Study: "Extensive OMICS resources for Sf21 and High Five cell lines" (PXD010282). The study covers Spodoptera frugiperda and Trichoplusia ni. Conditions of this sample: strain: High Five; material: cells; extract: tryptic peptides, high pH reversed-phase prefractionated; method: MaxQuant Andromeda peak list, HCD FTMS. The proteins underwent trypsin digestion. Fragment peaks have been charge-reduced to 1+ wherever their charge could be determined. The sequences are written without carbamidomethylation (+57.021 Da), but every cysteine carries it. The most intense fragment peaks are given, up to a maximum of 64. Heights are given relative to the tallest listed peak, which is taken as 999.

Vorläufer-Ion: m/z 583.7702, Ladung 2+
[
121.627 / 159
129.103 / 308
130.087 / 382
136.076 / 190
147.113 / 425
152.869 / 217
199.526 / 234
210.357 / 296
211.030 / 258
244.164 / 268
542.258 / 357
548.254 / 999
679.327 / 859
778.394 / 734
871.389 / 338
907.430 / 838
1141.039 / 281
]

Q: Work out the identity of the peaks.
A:
y1	147.113
y4	542.258
y5	679.327
y6	778.394
y7	907.430
y9^2+	548.254
y1-H2O	129.103
y1-NH3	130.087
b8-H2O	871.389
imm. Y	136.076

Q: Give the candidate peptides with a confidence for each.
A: AGMEVHTYMK - confident, 99%

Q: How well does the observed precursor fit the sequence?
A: Theoretical m/z 583.7703; mass error -0.1 ppm.

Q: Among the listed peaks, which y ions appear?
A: y1, y4, y5, y6, y7 and y9.

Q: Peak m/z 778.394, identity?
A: m/z 778.394 is due to y6, that is, the last 6 residues (VHTYMK), charge 1+.

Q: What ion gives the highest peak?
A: What appears at m/z 548.254 is y9^2+, namely the last 9 residues (GMEVHTYMK), charge 2+.